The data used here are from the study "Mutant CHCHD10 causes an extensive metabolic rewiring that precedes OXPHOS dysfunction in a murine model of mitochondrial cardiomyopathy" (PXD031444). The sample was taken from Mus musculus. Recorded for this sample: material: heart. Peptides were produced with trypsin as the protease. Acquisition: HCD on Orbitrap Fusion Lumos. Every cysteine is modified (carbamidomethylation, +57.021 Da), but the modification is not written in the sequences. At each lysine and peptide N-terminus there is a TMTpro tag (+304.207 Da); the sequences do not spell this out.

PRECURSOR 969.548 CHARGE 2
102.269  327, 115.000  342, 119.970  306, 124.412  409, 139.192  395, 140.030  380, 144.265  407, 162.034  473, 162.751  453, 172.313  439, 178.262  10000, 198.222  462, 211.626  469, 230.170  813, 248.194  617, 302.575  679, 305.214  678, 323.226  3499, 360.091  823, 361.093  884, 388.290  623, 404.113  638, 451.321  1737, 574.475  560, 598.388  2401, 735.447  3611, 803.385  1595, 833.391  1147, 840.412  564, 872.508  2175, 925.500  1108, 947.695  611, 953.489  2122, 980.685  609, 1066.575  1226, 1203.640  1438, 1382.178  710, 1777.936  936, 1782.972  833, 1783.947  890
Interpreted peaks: 305.214 [whole tag], 451.321 [y1], 598.388 [y2], 735.447 [y3], 840.412 [b5], 872.508 [y4], 925.500 [a6], 953.489 [b6], 1066.575 [b7], 1203.640 [b8]
Likeliest peptide: TSMESLIHHFK
Assignment confidence: confident, 99%
Alternatives: nothing close
Mods: only the fixed ones
Chemical formula: C75[13C]14H142N18[15N]4O23S
Calculated mass: 1937.0690 Da
Bond coverage: 6 of 10
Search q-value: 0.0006
Observed mass: 1937.081 Da
Residues whose order the peaks leave open: T1-S5